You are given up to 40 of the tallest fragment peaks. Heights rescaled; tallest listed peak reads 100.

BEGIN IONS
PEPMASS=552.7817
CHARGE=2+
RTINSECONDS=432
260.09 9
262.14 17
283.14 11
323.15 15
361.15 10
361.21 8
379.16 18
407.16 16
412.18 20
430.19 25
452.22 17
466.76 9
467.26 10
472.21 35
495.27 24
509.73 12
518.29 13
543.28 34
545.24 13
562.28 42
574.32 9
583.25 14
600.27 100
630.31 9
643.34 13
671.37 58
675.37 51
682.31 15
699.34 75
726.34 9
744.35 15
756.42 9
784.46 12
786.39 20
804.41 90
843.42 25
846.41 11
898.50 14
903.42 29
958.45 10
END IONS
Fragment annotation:
262.14  y2
283.14  b3-H2O
361.21  y3
412.18  b4-H2O
430.19  b4
466.76  y8++
467.26  y8++ M+1
495.27  y9++
543.28  b5
562.28  y5
630.31  b6
675.37  y6
726.34  b7-H2O
744.35  b7
804.41  y7
843.42  b8
958.45  b9
Sequence: DGKELSNVDK
Match probability: 0.99
PTMs: none
Formula: C45H77N13O19
Calculated mass: 1103.5459 Da
Error: +2.7 ppm
Explained intensity: 43%
Neutral mass: 1103.549 Da
Order taken from the database: none

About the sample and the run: Organism: Adineta vaga. Protease for the digest: trypsin. For these measurements the instrument was timsTOF Pro.